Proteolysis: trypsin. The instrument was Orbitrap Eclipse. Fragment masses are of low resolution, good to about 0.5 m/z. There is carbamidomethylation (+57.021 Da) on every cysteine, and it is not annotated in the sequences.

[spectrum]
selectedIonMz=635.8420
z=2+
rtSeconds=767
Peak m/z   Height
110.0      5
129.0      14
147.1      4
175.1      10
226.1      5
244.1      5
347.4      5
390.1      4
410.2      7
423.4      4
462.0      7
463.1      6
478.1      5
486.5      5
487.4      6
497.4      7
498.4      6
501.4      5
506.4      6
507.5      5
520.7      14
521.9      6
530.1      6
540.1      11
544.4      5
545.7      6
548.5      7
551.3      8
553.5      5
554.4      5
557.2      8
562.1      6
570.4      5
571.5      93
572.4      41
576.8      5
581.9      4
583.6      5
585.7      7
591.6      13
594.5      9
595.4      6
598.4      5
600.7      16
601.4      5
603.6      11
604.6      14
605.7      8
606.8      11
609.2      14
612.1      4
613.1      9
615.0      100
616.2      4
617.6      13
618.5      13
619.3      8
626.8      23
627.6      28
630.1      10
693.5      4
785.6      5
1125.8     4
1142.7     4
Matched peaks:
m/z 147.1: y(1)
m/z 347.4: y(3)
m/z 571.5: y(5)
m/z 785.6: y(7)
m/z 1142.7: y(10)
m/z 244.1: b(2)
m/z 129.0: y(1)-H2O
m/z 226.1: b(2)-H2O
m/z 570.4: b(5)-NH3
m/z 626.8: prec-H2O^2
m/z 110.0: imm. H
m/z 572.4: y(5) isotope
Peptide call: KDNQTLSHSLK 99%
PTMs: none | Elemental formula: C53H91N17O19 | Theoretical neutral mass: 1269.6677 Da | Precursor error: +1.4 ppm | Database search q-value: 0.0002 | Precursor neutral mass: 1269.669 Da | Stretches of unproven order: N3-Q4, T5-L6, S7-H8, S9-L10